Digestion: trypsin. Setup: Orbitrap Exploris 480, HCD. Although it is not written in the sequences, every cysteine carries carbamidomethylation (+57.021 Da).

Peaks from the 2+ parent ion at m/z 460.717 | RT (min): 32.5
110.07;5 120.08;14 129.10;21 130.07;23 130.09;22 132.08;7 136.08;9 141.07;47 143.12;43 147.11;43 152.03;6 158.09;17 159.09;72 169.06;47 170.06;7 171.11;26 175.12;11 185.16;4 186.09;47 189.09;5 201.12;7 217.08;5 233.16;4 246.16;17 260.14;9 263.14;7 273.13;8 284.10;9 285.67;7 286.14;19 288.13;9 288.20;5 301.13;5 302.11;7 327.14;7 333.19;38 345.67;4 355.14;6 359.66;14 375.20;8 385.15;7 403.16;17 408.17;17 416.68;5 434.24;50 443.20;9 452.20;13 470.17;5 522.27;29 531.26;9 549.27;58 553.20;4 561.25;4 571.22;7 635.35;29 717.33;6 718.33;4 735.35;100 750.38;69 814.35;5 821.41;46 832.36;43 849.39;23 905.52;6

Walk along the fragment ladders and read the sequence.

Precursor at m/z 460.717 and 2+, hence neutral mass 919.419 Da.

y series, C-terminal residue first, counted from water plus a proton (19.018):
y1 147.11: +128.09 = K
y2 333.19: +186.08 = W
y3 434.24: +101.05 = T
y4 549.27: +115.03 = D
y5 735.35: +186.08 = W
y6 849.39: +114.04 = N
Gap between the last y ion and the whole peptide (MH+): 71.04 = A

ANWDTWK, calculated mass 919.419 Da, is the peptide that was matched.

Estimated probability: 99%
What each peak is: {"735.35": "y5", "159.09": "imm. W", "549.27": "y4", "434.24": "y3", "186.09": "b2", "169.06": "b2-NH3", "147.11": "y1", "832.36": "y6-NH3", "333.19": "y2", "849.39": "y6", "130.09": "y1-NH3", "129.10": "y1-H2O", "403.16": "int(WDT)", "158.09": "a2", "359.66": "y5-NH3^2", "452.20": "precursor-NH3^2", "288.13": "int(TW)", "531.26": "y4-H2O", "260.14": "int(TW-CO)", "273.13": "int(NW-CO)", "385.15": "int(WDT-H2O)", "302.11": "int(WD)", "571.22": "b5-NH3", "355.14": "b3-NH3", "717.33": "y5-H2O", "470.17": "b4-NH3", "189.09": "int(DT-CO)", "301.13": "int(NW)", "416.68": "y6-NH3^2", "217.08": "int(DT)", "718.33": "y5-NH3"}
Apparently also in the isolation window: VADLFEAR [z=2] - b2 171.11, y1 175.12, y2 246.16, b3 286.14, y3 375.20, y4 522.27, y5 635.35, y6 750.38, y7 821.41